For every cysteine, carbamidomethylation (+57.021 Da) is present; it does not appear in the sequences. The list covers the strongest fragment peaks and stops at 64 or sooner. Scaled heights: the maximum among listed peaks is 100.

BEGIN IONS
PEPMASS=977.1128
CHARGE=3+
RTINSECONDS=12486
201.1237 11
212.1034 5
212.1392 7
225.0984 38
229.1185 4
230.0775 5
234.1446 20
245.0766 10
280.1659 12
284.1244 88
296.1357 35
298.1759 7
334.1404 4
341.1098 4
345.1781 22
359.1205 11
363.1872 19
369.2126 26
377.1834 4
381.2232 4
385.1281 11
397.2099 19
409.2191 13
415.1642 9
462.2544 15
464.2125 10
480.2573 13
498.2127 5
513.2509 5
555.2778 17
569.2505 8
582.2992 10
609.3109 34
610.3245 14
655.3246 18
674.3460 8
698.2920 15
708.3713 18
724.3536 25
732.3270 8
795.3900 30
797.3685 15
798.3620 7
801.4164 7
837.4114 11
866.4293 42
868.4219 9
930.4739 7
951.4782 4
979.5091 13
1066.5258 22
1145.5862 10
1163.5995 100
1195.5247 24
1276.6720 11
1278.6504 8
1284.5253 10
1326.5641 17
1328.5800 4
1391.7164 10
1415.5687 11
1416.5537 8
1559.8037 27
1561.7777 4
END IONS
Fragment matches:
  1163.5995 y(11)
  284.1244 internal PAD
  866.4293 y(8)
  795.3900 y(7)
  1559.8037 y(15)
  369.2126 internal PSLA
  724.3536 y(6)
  1066.5258 y(10)
  345.1781 y(3)-H2O
  234.1446 y(2)
  397.2099 internal PADL
  363.1872 y(3)
  555.2778 internal PSLAAD
  462.2544 y(4)
  979.5091 y(9)
  280.1659 internal LPS-H2O
  837.4114 y(16)-NH3^2+
  1276.6720 y(12)
  359.1205 internal END
  1145.5862 y(11)-H2O
  582.2992 y(11)^2+
  1391.7164 y(13)
  415.1642 internal MPAD
  298.1759 internal LPS
  498.2127 b(8)^2+
  341.1098 internal END-H2O
  334.1404 internal ADF
Interpretation: [+42.0106]-HCIAEVENDEMPADLPSLAADFVESK
Confidence in the match: firm, 99%
Mods: acetylation on the N-terminus
Bonds covered: 13 of 25
Protein: Albumin (ALB, P02768)
Stretches of unproven order: H1-N8, D9-M11, P12-A13, D21-F22, S25-K26

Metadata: The sample originates from Homo sapiens. Experimental condition: material: colon mucosa biopsy (sigmoid); clinical group: ulcerative colitis (non-inflamed tissue); method: nanoLC C18, Q Exactive Plus, positive DDA, label-free. Fragmentation: HCD.